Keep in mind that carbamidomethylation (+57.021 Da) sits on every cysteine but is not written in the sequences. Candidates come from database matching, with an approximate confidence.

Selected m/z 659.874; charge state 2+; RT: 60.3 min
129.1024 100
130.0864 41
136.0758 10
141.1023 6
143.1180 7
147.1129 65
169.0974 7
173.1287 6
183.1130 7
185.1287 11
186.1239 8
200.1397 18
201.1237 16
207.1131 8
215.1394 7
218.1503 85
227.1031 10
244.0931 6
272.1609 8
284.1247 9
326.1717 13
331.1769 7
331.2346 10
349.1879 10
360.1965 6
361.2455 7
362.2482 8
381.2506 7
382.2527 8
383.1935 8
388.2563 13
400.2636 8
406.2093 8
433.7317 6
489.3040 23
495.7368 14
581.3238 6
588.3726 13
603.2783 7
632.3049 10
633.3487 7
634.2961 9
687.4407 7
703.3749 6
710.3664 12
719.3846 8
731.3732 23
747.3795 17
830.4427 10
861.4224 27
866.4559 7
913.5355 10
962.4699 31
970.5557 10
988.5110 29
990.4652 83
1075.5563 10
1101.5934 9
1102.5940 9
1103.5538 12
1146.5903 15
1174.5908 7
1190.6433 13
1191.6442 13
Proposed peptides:
  KGYGPEVVTGIAK (confidence 0.50)
  KGYGPEVVTGLAK (confidence 0.50)
I/L variants: identical fragment masses.
Neutral mass: 1317.733 Da
Ions assigned, assuming the first:
- 147.1129: y1+
- 218.1503: y2+
- 331.2346: y3+
- 388.2563: y4+
- 489.3040: y5+
- 588.3726: y6+
- 687.4407: y7+
- 913.5355: y9+
- 970.5557: y10+
- 1190.6433: y12+
- 186.1239: b2+
- 349.1879: b3+
- 406.2093: b4+
- 632.3049: b6+
- 731.3732: b7+
- 830.4427: b8+
- 988.5110: b10+
- 1101.5934: b11+
- 129.1024: y1-H2O+
- 130.0864: y1-NH3+
- 200.1397: y2-H2O+
- 201.1237: y2-NH3+
- 169.0974: b2-NH3+
- 331.1769: b3-H2O+
- 703.3749: a7+
- 185.1287: int. IA
- 227.1031: int. PE
- 272.1609: int. TGI
- 284.1247: int. GPE
- 326.1717: int. PEV
- 383.1935: int. GPEV
- 136.0758: immonium Y
- 1102.5940: b11+ iso1
- 1191.6442: y12+ iso1
Probable second peptide in the scan: SFRENLNEIAK, charge 2, m/z 660.85; its peaks: b5+ 634.2961, b6+ 747.3795, b7+ 861.4224, b8+ 990.4652, b9+ 1103.5538, b10+ 1174.5908

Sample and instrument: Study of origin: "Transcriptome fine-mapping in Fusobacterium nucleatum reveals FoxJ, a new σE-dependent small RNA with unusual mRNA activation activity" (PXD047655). Material from Fusobacterium nucleatum subsp. nucleatum ATCC 23726 was analysed. Sample details: strain: ATCC 23726; material: cells; genome: NZ_CP028109.1. Digestion: trypsin. MS2 spectra: HCD, acquired on Orbitrap Fusion.